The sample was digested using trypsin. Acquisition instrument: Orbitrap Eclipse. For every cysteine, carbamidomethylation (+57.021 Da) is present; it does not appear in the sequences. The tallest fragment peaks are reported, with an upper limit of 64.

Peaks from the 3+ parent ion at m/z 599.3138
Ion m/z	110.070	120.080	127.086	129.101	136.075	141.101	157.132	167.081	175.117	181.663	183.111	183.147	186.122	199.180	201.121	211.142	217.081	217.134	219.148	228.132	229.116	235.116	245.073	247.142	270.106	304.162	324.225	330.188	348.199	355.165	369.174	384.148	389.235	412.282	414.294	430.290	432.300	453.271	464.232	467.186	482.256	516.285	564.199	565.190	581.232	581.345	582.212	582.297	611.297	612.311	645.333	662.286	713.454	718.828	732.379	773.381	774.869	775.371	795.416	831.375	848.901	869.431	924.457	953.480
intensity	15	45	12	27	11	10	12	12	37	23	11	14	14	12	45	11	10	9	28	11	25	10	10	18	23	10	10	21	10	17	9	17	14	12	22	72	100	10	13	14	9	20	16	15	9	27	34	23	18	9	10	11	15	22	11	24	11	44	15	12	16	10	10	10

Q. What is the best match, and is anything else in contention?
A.
* HPLPAEQVEAIFTTDK, probability 99%

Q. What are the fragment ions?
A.
110.070 → immonium H
120.080 → immonium F
129.101 → y1-H2O
235.116 → b2
330.188 → b3-H2O
348.199 → b3
464.232 → y4
516.285 → b5
611.297 → y5
645.333 → b6
773.381 → b7
795.416 → y7
924.457 → y8

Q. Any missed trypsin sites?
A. No, none.

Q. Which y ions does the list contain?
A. y4, y5, y7 and y8.

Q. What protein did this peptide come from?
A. Putative Rieske 2Fe-2S iron-sulfur protein Rv3818 (Rv3818, P9WH21), residues 287 to 302.

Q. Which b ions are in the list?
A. b2, b3, b5, b6 and b7.